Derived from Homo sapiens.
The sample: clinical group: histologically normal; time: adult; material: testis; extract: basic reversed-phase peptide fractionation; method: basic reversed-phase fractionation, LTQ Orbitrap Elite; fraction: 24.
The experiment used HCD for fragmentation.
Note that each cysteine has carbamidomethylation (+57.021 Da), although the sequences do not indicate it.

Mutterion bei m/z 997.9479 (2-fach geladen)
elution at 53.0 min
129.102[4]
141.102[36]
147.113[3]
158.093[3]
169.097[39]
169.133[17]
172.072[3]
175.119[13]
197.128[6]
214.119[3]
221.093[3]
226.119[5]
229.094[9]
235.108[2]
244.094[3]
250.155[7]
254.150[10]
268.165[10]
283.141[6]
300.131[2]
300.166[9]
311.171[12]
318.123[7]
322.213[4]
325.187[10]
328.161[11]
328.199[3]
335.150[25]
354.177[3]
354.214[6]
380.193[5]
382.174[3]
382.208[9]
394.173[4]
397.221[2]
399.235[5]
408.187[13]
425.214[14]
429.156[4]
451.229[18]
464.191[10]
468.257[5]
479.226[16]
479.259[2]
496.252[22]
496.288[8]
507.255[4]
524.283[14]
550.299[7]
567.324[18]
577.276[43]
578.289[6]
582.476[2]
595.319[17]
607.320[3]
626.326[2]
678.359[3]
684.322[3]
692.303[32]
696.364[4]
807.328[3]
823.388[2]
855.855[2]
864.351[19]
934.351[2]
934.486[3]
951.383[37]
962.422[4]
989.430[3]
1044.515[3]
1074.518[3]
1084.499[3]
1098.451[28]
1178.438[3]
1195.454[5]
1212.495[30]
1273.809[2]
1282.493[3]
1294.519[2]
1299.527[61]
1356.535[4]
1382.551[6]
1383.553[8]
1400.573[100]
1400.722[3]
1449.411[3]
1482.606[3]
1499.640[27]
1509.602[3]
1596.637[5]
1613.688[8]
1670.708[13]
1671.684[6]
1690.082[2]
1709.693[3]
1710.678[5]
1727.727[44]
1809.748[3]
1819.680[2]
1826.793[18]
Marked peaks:
m/z 141.102: a2
m/z 158.093: y1-NH3
m/z 169.097: b2
m/z 169.133: int. PV-CO
m/z 172.072: int. GN
m/z 175.119: y1
m/z 197.128: int. PV
m/z 214.119: int. NV
m/z 229.094: int. GGN
m/z 235.108: int. FS
m/z 250.155: b3-H2O
m/z 254.150: int. PVG
m/z 268.165: b3
m/z 311.171: int. PVGG
m/z 318.123: y2-NH3
m/z 325.187: b4
m/z 328.161: int. VGGN
m/z 335.150: y2
m/z 354.214: a5
m/z 382.208: b5
m/z 425.214: int. PVGGN
m/z 464.191: y3
m/z 468.257: a6
m/z 479.226: b6-NH3
m/z 496.252: b6
m/z 524.283: int. PVGGNV
m/z 567.324: a7
m/z 577.276: y4
m/z 578.289: b7-NH3
m/z 595.319: b7
m/z 678.359: b8-H2O
m/z 692.303: y5
m/z 696.364: b8
m/z 807.328: y6
m/z 855.855: y16-NH3++
m/z 864.351: y7
m/z 934.351: y8-NH3
m/z 951.383: y8
m/z 962.422: y18++
m/z 989.430: p-NH3++
m/z 1044.515: b11
m/z 1098.451: y9
m/z 1212.495: y10
m/z 1282.493: y11-NH3
m/z 1299.527: y11
m/z 1383.553: y12-NH3
m/z 1400.573: y12
m/z 1482.606: y13-NH3
m/z 1499.640: y13
m/z 1613.688: y14
m/z 1670.708: y15
m/z 1727.727: y16
m/z 1826.793: y17
Match: APVGGNVTSNFSGDDLECR
Estimated probability: 0.99
Runners-up: none found
Chemical formula: C81H127N25O32S | Precursor mass error: +0.6 ppm | Intensity explained: 82% | Backbone bonds with an ion: 18 of 18 | Neutral mass: 1993.881 Da